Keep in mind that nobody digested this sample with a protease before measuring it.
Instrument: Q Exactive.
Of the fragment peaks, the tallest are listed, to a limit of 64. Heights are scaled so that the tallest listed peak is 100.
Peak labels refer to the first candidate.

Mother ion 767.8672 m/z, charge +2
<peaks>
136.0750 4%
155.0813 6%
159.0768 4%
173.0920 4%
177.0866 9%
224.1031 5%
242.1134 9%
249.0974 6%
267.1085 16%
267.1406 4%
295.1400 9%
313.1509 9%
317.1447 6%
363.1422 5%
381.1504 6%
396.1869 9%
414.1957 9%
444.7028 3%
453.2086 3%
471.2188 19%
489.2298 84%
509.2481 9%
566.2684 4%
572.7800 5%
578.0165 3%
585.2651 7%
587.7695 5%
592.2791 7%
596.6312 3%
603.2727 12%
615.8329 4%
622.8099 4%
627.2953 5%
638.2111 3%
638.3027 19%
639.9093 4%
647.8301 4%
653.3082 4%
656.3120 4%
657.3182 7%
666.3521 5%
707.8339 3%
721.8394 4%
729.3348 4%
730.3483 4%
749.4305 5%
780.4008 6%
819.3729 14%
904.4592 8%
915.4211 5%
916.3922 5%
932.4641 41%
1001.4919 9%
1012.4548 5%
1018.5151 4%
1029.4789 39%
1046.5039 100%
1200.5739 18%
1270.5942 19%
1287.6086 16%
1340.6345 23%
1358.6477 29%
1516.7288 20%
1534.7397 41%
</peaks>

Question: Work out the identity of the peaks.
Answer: immonium Y (136.0750), internal-PG (155.0813), y2-18 (159.0768), internal-AT (173.0920), y2 (177.0866), internal-PGS-18 (224.1031), internal-PGS (242.1134), b2-18 (249.0974), b2 (267.1085), internal-PGSA (313.1509), y4-18 (317.1447), b3-18 (363.1422), b3 (381.1504), internal-PGSAT (414.1957), y6-18 (471.2188), y6 (489.2298), b4 (509.2481), y7-18 (585.2651), b10-17(2+) (592.2791), y7 (603.2727), b5-18 (638.3027), b5 (656.3120), b13-17(2+) (721.8394), b13(2+) (730.3483), b6 (819.3729), b7 (932.4641), a8 (1018.5151), b8-17 (1029.4789), b8 (1046.5039), b10 (1200.5739), b11-17 (1270.5942), b11 (1287.6086), b12-18 (1340.6345), b12 (1358.6477)

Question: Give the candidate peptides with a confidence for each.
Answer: HENKFYINPGSATG 99%

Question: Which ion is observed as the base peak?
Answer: At m/z 1046.5039: b8, corresponding to the first 8 residues (HENKFYIN), charge 1+.

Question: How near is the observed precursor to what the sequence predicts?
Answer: Computed m/z 767.8679, giving -0.9 ppm error.